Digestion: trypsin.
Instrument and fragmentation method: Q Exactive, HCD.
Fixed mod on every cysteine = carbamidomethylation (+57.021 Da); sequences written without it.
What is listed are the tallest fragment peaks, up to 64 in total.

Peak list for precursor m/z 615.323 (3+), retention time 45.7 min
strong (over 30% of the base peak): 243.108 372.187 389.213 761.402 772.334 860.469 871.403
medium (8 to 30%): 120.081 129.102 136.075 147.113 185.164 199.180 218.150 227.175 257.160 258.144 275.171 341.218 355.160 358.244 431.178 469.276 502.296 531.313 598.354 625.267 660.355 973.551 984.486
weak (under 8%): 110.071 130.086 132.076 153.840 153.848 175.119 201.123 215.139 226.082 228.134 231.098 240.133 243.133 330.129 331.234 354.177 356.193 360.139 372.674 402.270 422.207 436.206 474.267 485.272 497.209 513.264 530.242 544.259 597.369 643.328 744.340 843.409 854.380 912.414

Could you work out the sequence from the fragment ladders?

The precursor is at m/z 615.323, its charge is 3+, and its neutral mass is 1842.947 Da.

The y ladder begins at 19.018 (water plus a proton) and is read from the C-terminus:
y1 147.113: +128.095 = K
y2 218.150: +71.037 = A
y3 331.234: +113.084 = L/I
y4 402.270: +71.036 = A
y5 531.313: +129.043 = E
y6 660.355: +129.042 = E
y7 761.402: +101.047 = T
y8 860.469: +99.067 = V
y9 973.551: +113.082 = L/I
Difference between MH+ and the last y ion: 870.40 = a gap that this step does not resolve

From the N-terminus, the b series, with one proton (1.007) as its origin:
b 497.209: +496.202 = a gap that this step does not resolve
b 625.267: +128.058 = perhaps Q, or A + G (order unknown)
b 772.334: +147.067 = F
b 871.403: +99.069 = V
b 984.486: +113.083 = L/I

These singly charged ions give only part of the sequence: {496.202}{128.058}FVLVTEEALAK. L stands for leucine or isoleucine, which have the same mass.

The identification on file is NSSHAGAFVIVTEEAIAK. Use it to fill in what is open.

496.202 Da is NSSHA, whose residues add up to 496.203.
128.058 Da is GA, whose residues add up to 128.059.
Calculated mass 1842.948 Da; observed 1842.947 Da.

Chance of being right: 0.99
Peak labels:
110.071 immonium H
120.081 immonium F
129.102 y1-H2O
130.086 y1-NH3
147.113 y1
201.123 y2-NH3
218.150 y2
231.098 int(TE)
330.129 int(EEA)
331.234 y3
360.139 int(TEE)
402.270 y4
431.178 int(TEEA)
436.206 b9 2+
497.209 b5
531.313 y5
625.267 b7
643.328 y6-NH3
660.355 y6
744.340 a8
761.402 y7
772.334 b8
843.409 a9
854.380 b9-NH3
860.469 y8
871.403 b9
973.551 y9
984.486 b10